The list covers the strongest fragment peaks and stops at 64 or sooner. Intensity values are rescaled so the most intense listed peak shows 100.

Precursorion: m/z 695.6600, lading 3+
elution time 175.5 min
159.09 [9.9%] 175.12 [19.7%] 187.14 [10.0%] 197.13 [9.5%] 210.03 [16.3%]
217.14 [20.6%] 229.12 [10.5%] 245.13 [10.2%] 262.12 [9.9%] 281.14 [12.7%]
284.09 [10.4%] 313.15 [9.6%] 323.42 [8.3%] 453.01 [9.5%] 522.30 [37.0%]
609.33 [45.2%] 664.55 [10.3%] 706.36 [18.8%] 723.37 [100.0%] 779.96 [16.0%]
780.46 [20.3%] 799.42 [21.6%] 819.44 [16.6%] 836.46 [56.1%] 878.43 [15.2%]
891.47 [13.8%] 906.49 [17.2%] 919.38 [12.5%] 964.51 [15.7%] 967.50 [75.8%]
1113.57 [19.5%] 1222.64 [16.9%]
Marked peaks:
175.12	y1
522.30	y4
609.33	y5
723.37	y6
836.46	y7
967.50	y8
245.13	b2
819.44	y7-NH3
217.14	a2
159.09	imm. W
Ranking: {"MLQDEWDTVMLNSFSLR": 0.90}
Modified residues: none | Chemical formula: C91H141N23O29S2 | Monoisotopic mass: 2083.9707 Da | Mass error: -6.0 ppm | Matched intensity: 56% | Bond coverage: 7 of 16 | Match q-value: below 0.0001 | Protein match: Pre-mRNA-processing factor 19 (prp-19, Q10051) | Species: Caenorhabditis elegans

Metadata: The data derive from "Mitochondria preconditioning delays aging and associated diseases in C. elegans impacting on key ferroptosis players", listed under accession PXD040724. Organism: Caenorhabditis elegans. Experimental condition: material: whole worms; extract: tryptic digest of worm lysate. Proteolysis was carried out with trypsin. Run on Q Exactive.